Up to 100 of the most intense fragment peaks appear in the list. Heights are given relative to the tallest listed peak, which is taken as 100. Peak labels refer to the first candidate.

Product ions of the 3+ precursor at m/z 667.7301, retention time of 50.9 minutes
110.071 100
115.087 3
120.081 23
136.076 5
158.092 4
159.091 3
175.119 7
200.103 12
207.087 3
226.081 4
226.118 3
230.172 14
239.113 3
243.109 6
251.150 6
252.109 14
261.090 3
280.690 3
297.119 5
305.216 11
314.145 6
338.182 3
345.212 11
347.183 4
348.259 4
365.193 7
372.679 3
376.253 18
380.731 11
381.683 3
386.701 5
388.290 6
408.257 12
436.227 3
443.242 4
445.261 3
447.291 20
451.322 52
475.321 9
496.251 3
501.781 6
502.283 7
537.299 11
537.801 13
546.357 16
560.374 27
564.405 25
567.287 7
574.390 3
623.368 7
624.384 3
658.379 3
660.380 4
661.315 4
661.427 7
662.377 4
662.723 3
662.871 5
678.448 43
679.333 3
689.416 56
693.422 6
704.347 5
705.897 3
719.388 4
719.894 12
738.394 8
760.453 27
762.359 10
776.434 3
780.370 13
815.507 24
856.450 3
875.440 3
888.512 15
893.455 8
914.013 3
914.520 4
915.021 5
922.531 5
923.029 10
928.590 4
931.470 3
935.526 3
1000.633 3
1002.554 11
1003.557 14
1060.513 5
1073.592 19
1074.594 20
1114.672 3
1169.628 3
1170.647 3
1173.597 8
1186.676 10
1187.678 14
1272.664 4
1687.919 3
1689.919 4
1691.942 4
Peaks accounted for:
110.071,Imm-H
200.103,int(AQ)
243.109,int(QN)
251.150,int(LH)
252.109,int(HN)
305.216,cleaved tag
314.145,int(AQN)
348.259,a1
365.193,int(LHN)
376.253,b1
408.257,y4++
436.227,int(NALH)
447.291,b2
451.322,y1
560.374,b3
564.405,y2
661.427,y3-NH3
662.377,b10++
678.448,y3
689.416,b4
719.388,b11++
760.453,b5
815.507,y4
888.512,b6
928.590,y5
1002.554,b7
1003.557,b7 isotope
1073.592,b8
1074.594,b8 isotope
1186.676,b9
1187.678,b9 isotope
Candidates: {"(+304.21)-AALEAQNALHNIK(+304.21)": 0.99}
PTMs: a TMTpro tag on the N-terminus and a TMTpro tag on K13
Elemental formula: C76[13C]14H151N21[15N]4O25
Theoretical neutral mass: 2000.1664 Da
Explained intensity: 61%
Bonds covered: 12 of 12
Protein: CUGBP Elav-like family member 2 (CELF2, O95319)
Position in protein: 95-107
Protein's organism: Homo sapiens

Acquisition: Species sampled: Homo sapiens. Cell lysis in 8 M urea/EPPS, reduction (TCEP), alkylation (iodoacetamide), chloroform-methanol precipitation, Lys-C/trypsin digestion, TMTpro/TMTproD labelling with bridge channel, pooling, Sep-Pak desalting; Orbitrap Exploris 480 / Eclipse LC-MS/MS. Sample details: material: cells. Proteins were digested with trypsin. The technique used to fragment the peptides was HCD.